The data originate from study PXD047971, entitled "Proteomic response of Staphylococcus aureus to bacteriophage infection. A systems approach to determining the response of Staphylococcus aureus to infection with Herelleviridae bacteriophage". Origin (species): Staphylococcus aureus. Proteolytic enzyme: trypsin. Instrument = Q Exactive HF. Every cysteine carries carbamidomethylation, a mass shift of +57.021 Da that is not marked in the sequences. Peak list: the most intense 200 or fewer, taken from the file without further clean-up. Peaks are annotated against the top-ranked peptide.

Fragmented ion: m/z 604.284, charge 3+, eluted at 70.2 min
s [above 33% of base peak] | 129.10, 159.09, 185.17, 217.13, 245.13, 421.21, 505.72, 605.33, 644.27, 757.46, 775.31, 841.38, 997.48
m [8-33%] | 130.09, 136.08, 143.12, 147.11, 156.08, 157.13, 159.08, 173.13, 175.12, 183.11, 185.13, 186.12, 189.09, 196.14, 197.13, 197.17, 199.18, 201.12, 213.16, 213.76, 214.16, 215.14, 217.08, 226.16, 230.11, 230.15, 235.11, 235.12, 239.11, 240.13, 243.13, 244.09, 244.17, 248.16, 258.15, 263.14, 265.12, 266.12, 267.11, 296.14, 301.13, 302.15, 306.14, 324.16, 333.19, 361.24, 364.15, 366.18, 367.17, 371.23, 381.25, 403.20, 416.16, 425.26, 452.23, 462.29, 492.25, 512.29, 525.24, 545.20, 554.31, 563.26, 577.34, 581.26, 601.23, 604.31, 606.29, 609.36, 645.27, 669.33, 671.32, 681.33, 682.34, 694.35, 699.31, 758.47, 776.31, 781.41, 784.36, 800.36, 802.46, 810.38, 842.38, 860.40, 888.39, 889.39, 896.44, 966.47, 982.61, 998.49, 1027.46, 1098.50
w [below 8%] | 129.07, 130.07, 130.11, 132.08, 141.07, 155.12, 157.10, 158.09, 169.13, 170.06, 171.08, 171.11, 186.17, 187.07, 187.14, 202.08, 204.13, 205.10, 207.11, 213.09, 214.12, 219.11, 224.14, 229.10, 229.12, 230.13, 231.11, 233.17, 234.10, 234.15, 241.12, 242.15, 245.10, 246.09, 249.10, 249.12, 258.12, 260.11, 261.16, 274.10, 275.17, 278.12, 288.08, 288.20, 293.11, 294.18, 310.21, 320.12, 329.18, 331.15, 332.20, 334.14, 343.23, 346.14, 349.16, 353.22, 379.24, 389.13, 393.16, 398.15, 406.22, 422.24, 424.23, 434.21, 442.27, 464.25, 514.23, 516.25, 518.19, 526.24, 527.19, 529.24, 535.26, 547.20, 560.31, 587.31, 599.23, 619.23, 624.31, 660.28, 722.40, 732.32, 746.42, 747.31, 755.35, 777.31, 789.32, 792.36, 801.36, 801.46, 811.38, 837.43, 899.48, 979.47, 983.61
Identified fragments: immonium Y = 136.08 | a2 = 201.12 | y2-NH3 = 213.09 | b2 = 229.12 | y2 = 230.11 | y3-H2O = 349.16 | b3 = 366.18 | y3 = 367.17 | y5 = 525.24 | y5 M+1 = 526.24 | b4 = 529.24 | y6 = 624.31 | b5 = 644.27 | b5 M+1 = 645.27 | y7 = 681.33 | y7 M+1 = 682.34 | a6 = 747.31 | b6 = 775.31 | b6 M+1 = 776.31 | b6 M+2 = 777.31 | y8-H2O = 792.36 | y8 = 810.38 | y8 M+1 = 811.38 | a7 = 860.40 | b7 = 888.39 | b7 M+1 = 889.39
Candidate sequences:
1) VEHYDMIIEGVGTHPN - 99%
PTMs: none
Chemical formula: C79H119N21O26S
Bonds covered: 12 of 15
Source protein: Coenzyme A disulfide reductase (cdr, Q99VC0)
Position in protein: 227-242
Organism: Staphylococcus aureus
Measured neutral mass: 1809.830 Da
Order taken from the database: V1-E2, G12-T13, P15-N16